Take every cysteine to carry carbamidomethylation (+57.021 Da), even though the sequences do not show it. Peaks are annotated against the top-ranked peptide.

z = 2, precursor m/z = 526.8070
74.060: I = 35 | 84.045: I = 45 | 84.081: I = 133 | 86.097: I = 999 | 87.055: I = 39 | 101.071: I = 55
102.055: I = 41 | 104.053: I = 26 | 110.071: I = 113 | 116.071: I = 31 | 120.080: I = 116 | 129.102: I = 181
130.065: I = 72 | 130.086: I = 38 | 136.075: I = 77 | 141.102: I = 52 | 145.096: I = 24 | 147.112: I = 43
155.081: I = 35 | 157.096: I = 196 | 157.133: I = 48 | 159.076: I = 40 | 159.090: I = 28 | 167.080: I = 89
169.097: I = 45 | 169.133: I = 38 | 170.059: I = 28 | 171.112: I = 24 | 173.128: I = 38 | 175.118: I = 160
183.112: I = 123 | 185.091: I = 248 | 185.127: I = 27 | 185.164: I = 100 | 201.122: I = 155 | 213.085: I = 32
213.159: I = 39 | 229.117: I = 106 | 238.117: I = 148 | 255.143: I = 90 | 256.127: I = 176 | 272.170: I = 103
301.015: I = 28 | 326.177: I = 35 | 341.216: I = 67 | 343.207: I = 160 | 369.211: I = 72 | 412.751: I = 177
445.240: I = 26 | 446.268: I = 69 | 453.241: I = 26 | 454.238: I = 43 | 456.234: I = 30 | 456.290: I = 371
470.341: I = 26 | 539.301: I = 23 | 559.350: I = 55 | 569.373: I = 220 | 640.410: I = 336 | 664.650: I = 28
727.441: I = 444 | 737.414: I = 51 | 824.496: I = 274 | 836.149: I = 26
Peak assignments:
- 86.097: imm. L/I
- 141.102: int(AP-CO)
- 157.096: int(PS-CO)
- 157.133: int(AL-CO)
- 159.076: int(SA)
- 167.080: int(PS-H2O)
- 169.097: int(AP)
- 175.118: y1
- 185.091: int(PS)
- 185.127: int(AL)
- 201.122: a2
- 213.085: int(DP)
- 229.117: b2
- 238.117: int(PSA-H2O)
- 255.143: y2-NH3
- 256.127: int(PSA)
- 272.170: y2
- 326.177: y3-NH3
- 343.207: y3
- 369.211: int(PSAL)
- 412.751: y8++
- 456.290: y4
- 569.373: y5
- 640.410: y6
- 727.441: y7
- 824.496: y8
Proposed sequence: LDPSALLAPR 0.99
Mods: none; Mass error: -3.0 ppm; Share of listed intensity explained: 70%; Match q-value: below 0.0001; Source protein: Putative P-loop guanosine triphosphatase, CobW-like (NITMOv2_3444, A0A0K2GFW2); Residues: 187-196; Protein's organism: Nitrospira moscoviensis

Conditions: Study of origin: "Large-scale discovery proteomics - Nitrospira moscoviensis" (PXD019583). Sample species: Nitrospira moscoviensis. The digestion used trypsin. Instrument | Q Exactive.